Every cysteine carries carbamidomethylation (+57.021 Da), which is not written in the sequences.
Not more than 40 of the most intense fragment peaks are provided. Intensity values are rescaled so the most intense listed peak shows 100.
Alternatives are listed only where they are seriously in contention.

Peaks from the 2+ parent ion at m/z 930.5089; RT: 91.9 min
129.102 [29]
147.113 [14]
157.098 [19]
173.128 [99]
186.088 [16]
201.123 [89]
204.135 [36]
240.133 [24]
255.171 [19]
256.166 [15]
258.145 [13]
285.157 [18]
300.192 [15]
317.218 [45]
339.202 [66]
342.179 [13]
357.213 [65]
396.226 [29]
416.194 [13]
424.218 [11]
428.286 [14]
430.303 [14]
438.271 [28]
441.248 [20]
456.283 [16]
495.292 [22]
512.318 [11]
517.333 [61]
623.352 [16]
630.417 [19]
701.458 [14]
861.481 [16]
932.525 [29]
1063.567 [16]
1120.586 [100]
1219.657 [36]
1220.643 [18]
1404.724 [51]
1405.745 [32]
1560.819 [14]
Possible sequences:
  TVVGVGQVGMACAISILGK [very strong]
Backbone bonds with an ion: 16 of 18
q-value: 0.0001
Protein's organism: Homo sapiens
Measured neutral mass: 1859.003 Da
Peptide ends: one end was not made by the enzyme
Order taken from the database: T1-V2, G6-Q7
Fragment ions: y_11 (1120.59) | a_2 (173.13) | b_2 (201.12) | b_4-H2O (339.20) | b_4 (357.21) | y_5 (517.33) | y_14 (1404.72) | y_3 (317.22) | y_2 (204.14) | y_12 (1219.66) | y_1-H2O (129.10) | y_9 (932.53) | b_5-H2O (438.27) | b_6-H2O (495.29) | int. VG (157.10) | y_6 (630.42) | int. VGQ (285.16) | int. GQ (186.09) | b_5 (456.28) | y_8 (861.48) | y_10 (1063.57) | b_7-H2O (623.35) | int. VVG (256.17) | b_3 (300.19) | y_4 (430.30) | a_5 (428.29) | y_1 (147.11) | y_7 (701.46) | y_16 (1560.82) | int. GVGQ (342.18) | int. QVGM (416.19)

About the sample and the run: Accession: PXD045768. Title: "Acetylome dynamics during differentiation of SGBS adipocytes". The sample material stems from Homo sapiens. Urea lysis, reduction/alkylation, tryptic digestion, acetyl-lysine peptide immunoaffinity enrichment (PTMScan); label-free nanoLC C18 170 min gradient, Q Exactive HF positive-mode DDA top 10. Conditions of this sample: strain: SGBS; material: differentiating adipocytes (cells); treatment: adipogenic differentiation; extract: acetyl-lysine immunoaffinity enriched peptides. Digestion: trypsin. Which instrument? Q Exactive HF.